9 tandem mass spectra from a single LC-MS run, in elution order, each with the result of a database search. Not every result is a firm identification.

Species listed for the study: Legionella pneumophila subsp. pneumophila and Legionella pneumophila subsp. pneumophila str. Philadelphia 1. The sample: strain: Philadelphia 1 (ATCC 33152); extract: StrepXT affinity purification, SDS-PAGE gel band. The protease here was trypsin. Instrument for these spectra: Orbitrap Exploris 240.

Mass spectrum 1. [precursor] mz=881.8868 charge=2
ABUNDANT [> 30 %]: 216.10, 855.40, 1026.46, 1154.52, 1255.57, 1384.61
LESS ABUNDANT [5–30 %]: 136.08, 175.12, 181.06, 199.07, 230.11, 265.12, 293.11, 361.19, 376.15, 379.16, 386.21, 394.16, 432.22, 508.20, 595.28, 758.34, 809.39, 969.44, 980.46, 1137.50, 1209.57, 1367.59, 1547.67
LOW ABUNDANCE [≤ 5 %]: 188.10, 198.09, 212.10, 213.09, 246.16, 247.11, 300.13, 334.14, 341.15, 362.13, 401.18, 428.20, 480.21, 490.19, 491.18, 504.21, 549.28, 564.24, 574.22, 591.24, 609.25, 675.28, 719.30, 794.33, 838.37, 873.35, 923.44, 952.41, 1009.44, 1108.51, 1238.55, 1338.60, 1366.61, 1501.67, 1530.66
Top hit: SQYETQGNPYYAS[Formyl]AR (90%)
Order not shown by the fragments: A12-S13
Ions assigned:
  175.12 y1 +R
  246.16 y2 +A
  432.22 y4 +AS[Formyl]
  595.28 y5 +Y
  758.34 y6 +Y
  855.40 y7 +P
  428.20 y7^2
  969.44 y8 +N
  1026.46 y9 +G
  1154.52 y10 +Q
  1255.57 y11 +T
  1384.61 y12 +E
  1547.67 y13 +Y
  838.37 y14^2 +Q
  216.10 b2 +SQ
  379.16 b3 +Y
  508.20 b4 +E
  609.25 b5 +T
  794.33 b7 +QG
  952.41 y8-NH3
  1009.44 y9-NH3
  1137.50 y10-NH3
  1238.55 y11-NH3
  1366.61 y12-H2O
  1367.59 y12-NH3
  1530.66 y13-NH3
  198.09 b2-H2O
  199.07 b2-NH3
  362.13 b3-NH3
  490.19 b4-H2O
  491.18 b4-NH3
  591.24 b5-H2O
  719.30 b6-H2O
  188.10 a2
  480.21 a4
  212.10 int NP
  230.11 int TQ
  265.12 int YE-CO
  293.11 int YE
  300.13 int QGN
  376.15 int YET-H2O
  394.16 int YET
  401.18 int TQGN
  136.08 imm Y

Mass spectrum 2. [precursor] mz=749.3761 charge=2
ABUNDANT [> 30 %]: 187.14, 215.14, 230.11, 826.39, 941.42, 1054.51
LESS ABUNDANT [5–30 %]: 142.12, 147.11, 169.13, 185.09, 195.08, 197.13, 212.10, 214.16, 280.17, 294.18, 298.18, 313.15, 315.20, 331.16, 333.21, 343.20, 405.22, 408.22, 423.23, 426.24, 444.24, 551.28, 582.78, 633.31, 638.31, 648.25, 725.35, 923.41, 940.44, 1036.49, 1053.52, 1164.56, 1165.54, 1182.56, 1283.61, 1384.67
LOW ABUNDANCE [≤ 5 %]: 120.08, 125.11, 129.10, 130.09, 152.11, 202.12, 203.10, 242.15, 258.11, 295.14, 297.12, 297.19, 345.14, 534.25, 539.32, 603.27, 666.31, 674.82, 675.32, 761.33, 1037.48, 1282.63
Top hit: LTTQIN[Deamidated]TSSQEFK (99%)
Order not shown by the fragments: none
Ions assigned:
  147.11 y1 +K
  294.18 y2 +F
  423.23 y3 +E
  551.28 y4 +Q
  638.31 y5 +S
  725.35 y6 +S
  826.39 y7 +T
  941.42 y8 +N[Deamidated]
  1054.51 y9 +I
  1182.56 y10 +Q
  1283.61 y11 +T
  1384.67 y12 +T
  215.14 b2 +LT
  444.24 b4 +TQ
  129.10 y1-H2O
  130.09 y1-NH3
  405.22 y3-H2O
  534.25 y4-NH3
  923.41 y8-H2O
  1036.49 y9-H2O
  1037.48 y9-NH3
  1164.56 y10-H2O
  1165.54 y10-NH3
  582.78 y10-H2O^2
  633.31 y11-H2O^2
  197.13 b2-H2O
  298.18 b3-H2O
  426.24 b4-H2O
  539.32 b5-H2O
  187.14 a2
  185.09 int TT-H2O
  202.12 int TQ-CO
  203.10 int TT
  212.10 int TQ-H2O
  214.16 int QI-CO
  230.11 int TQ
  242.15 int QI
  258.11 int QE
  313.15 int TTQ-H2O
  331.16 int TTQ
  343.20 int TQI
  345.14 int SQE
  120.08 imm F

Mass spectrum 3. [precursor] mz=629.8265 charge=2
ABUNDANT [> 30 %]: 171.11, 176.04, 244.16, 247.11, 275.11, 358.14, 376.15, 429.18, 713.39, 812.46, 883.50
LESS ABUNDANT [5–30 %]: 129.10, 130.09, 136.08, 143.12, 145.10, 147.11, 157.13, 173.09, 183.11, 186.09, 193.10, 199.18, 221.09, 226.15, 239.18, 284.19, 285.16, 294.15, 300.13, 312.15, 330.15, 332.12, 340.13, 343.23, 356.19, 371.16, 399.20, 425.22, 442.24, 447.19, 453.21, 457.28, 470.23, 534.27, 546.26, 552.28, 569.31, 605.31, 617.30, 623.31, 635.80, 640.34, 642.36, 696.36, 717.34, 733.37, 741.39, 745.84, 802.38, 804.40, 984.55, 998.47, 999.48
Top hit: [Formyl]-M[Oxidation]VTAVANANVPK (90%)
Order not shown by the fragments: N7-A8
Ions assigned:
  147.11 y1 +K
  244.16 y2 +P
  343.23 y3 +V
  457.28 y4 +N
  642.36 y6 +NA
  713.39 y7 +A
  812.46 y8 +V
  883.50 y9 +A
  984.55 y10 +T
  176.04 b1 +[Formyl]-M[Oxidation]
  275.11 b2 +V
  376.15 b3 +T
  447.19 b4 +A
  546.26 b5 +V
  617.30 b6 +A
  802.38 b8 +NA
  129.10 y1-H2O
  130.09 y1-NH3
  226.15 y2-H2O
  696.36 y7-NH3
  312.15 b3-CH4SO
  358.14 b3-H2O
  429.18 b4-H2O
  998.47 b10-NH3
  247.11 a2
  143.12 int AV-CO
  145.10 int TA-CO
  171.11 int AV
  173.09 int TA
  186.09 int AN
  285.16 int VAN
  300.13 int NAN
  371.16 int ANAN
  399.20 int NANV

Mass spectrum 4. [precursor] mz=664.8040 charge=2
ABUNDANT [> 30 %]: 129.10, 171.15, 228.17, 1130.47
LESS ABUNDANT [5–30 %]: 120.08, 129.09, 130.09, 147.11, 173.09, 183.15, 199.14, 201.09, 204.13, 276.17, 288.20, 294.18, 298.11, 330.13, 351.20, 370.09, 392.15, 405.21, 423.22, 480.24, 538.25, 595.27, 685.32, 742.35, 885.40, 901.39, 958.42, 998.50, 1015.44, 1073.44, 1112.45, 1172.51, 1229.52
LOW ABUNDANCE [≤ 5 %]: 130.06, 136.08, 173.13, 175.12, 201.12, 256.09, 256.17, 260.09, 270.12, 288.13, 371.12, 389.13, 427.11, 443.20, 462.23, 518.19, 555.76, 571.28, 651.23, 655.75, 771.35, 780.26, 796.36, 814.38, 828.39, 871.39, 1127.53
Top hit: VVDGSE[Carbamidomethyl]FDEFK (30%); or VVDGSEFD[Carbamidomethyl]EFK (20%); or VVDGSEFDE[Carbamidomethyl]FK (10%); or VVD[Carbamidomethyl]GSEFDEFK (10%)
The doubt is over which residue is modified.
Ions assigned (top candidate):
  147.11 y1 +K
  294.18 y2 +F
  423.22 y3 +E
  538.25 y4 +D
  685.32 y5 +F
  871.39 y6 +E[Carbamidomethyl]
  958.42 y7 +S
  1015.44 y8 +G
  1130.47 y9 +D
  1229.52 y10 +V
  199.14 b2 +VV
  129.10 y1-H2O
  130.09 y1-NH3
  276.17 y2-H2O
  405.21 y3-H2O
  1112.45 y9-H2O
  171.15 a2
  260.09 int DGS
  392.15 int FDE
  120.08 imm F

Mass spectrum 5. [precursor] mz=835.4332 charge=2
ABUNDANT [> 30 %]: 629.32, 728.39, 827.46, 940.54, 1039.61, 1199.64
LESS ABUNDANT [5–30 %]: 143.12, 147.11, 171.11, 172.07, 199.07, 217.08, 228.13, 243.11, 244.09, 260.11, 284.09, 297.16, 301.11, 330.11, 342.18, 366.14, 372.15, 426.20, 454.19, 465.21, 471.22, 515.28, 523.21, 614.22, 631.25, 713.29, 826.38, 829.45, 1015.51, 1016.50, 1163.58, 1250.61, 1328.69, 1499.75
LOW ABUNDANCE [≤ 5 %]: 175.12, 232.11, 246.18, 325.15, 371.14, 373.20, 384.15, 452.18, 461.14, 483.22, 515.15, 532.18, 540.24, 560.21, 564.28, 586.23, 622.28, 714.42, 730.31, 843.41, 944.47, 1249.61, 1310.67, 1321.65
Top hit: VAGNEC[Carbamidomethyl]VIVVNDAT[Dehydrated]VK (45%); or VAGNEC[Carbamidomethyl]VIVVND[Dehydrated]ATVK (45%)
The doubt is over which residue is modified.
Ions assigned (top candidate):
  147.11 y1 +K
  246.18 y2 +V
  515.28 y5 +DAT[Dehydrated]
  629.32 y6 +N
  728.39 y7 +V
  827.46 y8 +V
  940.54 y9 +I
  1039.61 y10 +V
  1199.64 y11 +C[Carbamidomethyl]
  1328.69 y12 +E
  1499.75 y14 +GN
  171.11 b2 +VA
  228.13 b3 +G
  342.18 b4 +N
  471.22 b5 +E
  631.25 b6 +C[Carbamidomethyl]
  843.41 b8 +VI
  1310.67 y12-H2O
  325.15 b4-NH3
  454.19 b5-NH3
  614.22 b6-NH3
  713.29 b7-NH3
  826.38 b8-NH3
  143.12 a2
  172.07 int GN
  232.11 int C[Carbamidomethyl]V-CO
  243.11 int AGN
  244.09 int NE
  260.11 int C[Carbamidomethyl]V
  301.11 int GNE
  372.15 int AGNE
  384.15 int NDAT[Dehydrated]
  461.14 int GNEC[Carbamidomethyl]

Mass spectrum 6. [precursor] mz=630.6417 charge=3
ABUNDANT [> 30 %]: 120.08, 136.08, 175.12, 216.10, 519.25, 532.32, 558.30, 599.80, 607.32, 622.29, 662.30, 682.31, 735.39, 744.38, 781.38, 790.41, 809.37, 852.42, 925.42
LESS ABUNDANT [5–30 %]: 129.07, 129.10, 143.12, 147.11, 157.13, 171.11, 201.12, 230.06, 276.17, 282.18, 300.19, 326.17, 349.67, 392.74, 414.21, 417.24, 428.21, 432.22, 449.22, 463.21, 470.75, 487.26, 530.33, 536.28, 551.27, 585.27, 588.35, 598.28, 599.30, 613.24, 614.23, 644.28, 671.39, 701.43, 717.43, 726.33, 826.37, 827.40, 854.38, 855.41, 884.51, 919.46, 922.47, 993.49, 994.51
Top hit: TAHS[Formyl]MGIQAIAVYSAADR (45%); or T[Formyl]AHSMGIQAIAVYSAADR (35%); or [Formyl]-TAHSMGIQAIAVYSAADR (5%)
The doubt is over which residue is modified.
Ions assigned (top candidate):
  175.12 y1 +R
  432.22 y4 +AAD
  519.25 y5 +S
  682.31 y6 +Y
  781.38 y7 +V
  852.42 y8 +A
  613.24 b6
  726.33 b7 +I
  854.38 b8 +Q
  925.42 b9 +A
  463.21 b9^2
  414.21 y4-H2O
  136.08 imm Y

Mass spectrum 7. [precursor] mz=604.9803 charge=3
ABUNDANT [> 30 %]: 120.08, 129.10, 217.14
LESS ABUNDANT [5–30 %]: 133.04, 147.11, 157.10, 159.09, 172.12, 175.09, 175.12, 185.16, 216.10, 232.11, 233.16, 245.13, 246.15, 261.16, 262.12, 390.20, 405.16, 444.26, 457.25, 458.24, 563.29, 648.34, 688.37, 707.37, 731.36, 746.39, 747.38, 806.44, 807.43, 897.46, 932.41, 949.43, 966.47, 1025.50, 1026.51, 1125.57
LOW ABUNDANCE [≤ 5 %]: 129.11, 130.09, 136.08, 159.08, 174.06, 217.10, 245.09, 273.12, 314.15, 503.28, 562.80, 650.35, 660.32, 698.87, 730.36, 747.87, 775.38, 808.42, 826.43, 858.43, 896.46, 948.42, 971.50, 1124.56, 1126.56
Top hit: GVFNTGLVEAHPEW[Oxidation]LK (30%); or GVFNTGLVEAHP[Oxidation]EWLK (5%)
The doubt is over which residue is modified.
Ions assigned (top candidate):
  147.11 y1 +K
  688.37 y5
  896.46 y7 +AH
  1025.50 y8 +E
  1124.56 y9 +V
  562.80 y9^2
  157.10 b2 +GV
  1125.57 b11
  563.29 b11^2
  130.09 y1-NH3
  444.26 y3-H2O
  807.43 y6-H2O
  746.39 y13-H2O^2
  971.50 b10-NH3
  129.10 a2
  273.12 int NTG
  120.08 imm F
  159.09 imm W

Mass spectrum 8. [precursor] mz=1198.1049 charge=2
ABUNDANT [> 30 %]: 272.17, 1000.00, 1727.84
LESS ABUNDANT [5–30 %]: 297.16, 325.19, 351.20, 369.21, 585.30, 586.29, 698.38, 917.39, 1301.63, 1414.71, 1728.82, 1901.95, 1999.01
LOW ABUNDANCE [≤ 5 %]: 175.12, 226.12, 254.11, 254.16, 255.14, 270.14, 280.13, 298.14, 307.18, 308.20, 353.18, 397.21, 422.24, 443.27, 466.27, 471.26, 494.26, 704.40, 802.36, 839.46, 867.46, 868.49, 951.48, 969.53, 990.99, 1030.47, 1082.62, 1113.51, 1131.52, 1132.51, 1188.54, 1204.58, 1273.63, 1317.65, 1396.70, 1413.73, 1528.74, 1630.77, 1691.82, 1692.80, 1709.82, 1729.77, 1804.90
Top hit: VDT[Dehydrated]VPPLYDSEDLTGIIPTDPR (45%); or VD[Dehydrated]TVPPLYDSEDLTGIIPTDPR (45%)
The doubt is over which residue is modified.
Ions assigned (top candidate):
  175.12 y1 +R
  272.17 y2 +P
  585.30 y5 +PTD
  698.38 y6 +I
  868.49 y8 +GI
  969.53 y9 +T
  1082.62 y10 +L
  1413.73 y13 +SED
  1528.74 y14 +D
  1691.82 y15 +Y
  1804.90 y16 +L
  1901.95 y17 +P
  951.48 y17^2
  1999.01 y18 +P
  1000.00 y18^2
  298.14 b3 +VDT[Dehydrated]
  397.21 b4 +V
  494.26 b5 +P
  704.40 b7 +PL
  867.46 b8 +Y
  255.14 y2-NH3
  1396.70 y13-NH3
  990.99 y18-H2O^2
  280.13 b3-H2O
  270.14 a3
  369.21 a4
  466.27 a5
  839.46 a8
  308.20 int PPL
  471.26 int PPLY
  586.29 int PPLYD

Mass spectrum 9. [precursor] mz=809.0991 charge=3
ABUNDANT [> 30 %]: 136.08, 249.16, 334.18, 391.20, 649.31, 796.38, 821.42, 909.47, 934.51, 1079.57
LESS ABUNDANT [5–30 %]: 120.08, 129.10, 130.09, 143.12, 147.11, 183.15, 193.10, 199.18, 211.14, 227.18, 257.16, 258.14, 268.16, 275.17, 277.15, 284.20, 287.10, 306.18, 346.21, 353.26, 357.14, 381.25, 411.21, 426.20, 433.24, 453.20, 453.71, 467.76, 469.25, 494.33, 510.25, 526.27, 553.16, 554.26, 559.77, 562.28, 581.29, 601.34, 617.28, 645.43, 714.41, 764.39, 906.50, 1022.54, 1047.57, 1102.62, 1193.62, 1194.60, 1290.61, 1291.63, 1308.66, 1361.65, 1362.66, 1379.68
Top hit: [Carbamidomethyl]-LYGYPIGIIANNGILFSESAQK (70%)
Ions assigned:
  147.11 y1 +K
  275.17 y2 +Q
  346.21 y3 +A
  433.24 y4 +S
  562.28 y5 +E
  649.31 y6 +S
  796.38 y7 +F
  909.47 y8 +L
  1022.54 y9 +I
  1079.57 y10 +G
  1193.62 y11 +N
  334.18 b2 +[Carbamidomethyl]-LY
  391.20 b3 +G
  554.26 b4 +Y
  764.39 b6 +PI
  821.42 b7 +G
  934.51 b8 +I
  129.10 y1-H2O
  130.09 y1-NH3
  257.16 y2-H2O
  258.14 y2-NH3
  1290.61 y12-NH3
  1361.65 y13-NH3
  143.12 a1
  306.18 a2
  526.27 a4
  183.15 int PI-CO
  199.18 int II-CO
  211.14 int PI
  227.18 int II
  268.16 int PIG
  284.20 int IGI
  381.25 int PIGI
  494.33 int PIGII
  120.08 imm F
  136.08 imm Y
  1362.66 y13-NH3 13C